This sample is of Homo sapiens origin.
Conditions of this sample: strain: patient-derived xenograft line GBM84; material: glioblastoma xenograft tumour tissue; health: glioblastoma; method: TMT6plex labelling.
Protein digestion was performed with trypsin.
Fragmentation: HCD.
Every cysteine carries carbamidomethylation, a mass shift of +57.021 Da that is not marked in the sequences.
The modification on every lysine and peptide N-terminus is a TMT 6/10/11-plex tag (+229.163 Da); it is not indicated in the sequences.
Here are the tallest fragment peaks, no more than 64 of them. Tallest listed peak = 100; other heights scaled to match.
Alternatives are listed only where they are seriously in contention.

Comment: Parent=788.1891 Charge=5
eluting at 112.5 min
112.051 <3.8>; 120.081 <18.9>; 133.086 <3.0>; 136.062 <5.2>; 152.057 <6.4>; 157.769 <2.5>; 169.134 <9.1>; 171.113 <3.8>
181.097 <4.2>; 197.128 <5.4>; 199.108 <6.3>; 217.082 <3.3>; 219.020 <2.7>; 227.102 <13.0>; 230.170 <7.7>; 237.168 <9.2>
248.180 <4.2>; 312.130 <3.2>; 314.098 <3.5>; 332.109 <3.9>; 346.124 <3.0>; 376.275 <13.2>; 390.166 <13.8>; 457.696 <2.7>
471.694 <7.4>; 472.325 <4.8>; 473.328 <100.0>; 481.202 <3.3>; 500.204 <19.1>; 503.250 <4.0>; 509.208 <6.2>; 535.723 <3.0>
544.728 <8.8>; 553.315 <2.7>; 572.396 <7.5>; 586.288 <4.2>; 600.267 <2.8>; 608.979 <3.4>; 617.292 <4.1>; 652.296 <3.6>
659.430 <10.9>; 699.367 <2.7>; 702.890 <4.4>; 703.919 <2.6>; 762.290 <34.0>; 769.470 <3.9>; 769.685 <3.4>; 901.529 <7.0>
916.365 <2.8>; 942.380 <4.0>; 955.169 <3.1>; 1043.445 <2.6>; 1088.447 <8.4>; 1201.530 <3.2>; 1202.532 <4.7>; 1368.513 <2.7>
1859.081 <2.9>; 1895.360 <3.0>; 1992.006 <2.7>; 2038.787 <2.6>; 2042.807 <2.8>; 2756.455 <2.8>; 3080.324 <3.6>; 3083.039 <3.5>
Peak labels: 376.275 y1 +K; 473.328 y2 +P; 237.168 y2²⁺; 572.396 y3 +V; 659.430 y4 +S; 901.529 y6 +NQ; 762.290 b4; 1088.447 b8; 1201.530 b9 +L; 769.470 y5-H2O; 942.380 b6-H2O; 169.134 internal PV-CO; 171.113 internal PT-CO; 181.097 internal PT-H2O; 197.128 internal PV; 199.108 internal PT; 217.082 internal DT; 227.102 internal PE; 314.098 internal EDS-H2O; 332.109 internal EDS; 346.124 internal TED; 390.166 internal PEY; 503.250 internal PEYI; 586.288 internal PVPEY; 617.292 internal PEYIN; 699.367 internal PVPEYI; 120.081 imm F; 230.170 cleaved tag; 1202.532 b9 isotope
Top hit: Y[+79.9663]SSDPTGALTEDSIDDTFLPVPEYINQSVPK
Conf.: 90%
Modified residues: phosphorylation on Y1; Precursor error: +2.0 ppm; Share of listed intensity explained: 69%; Bonds covered: 8 of 30; Protein match: Epidermal growth factor receptor (EGFR, P00533); Residues: 1069-1099; Organism: Homo sapiens; Measured neutral mass: 3935.909 Da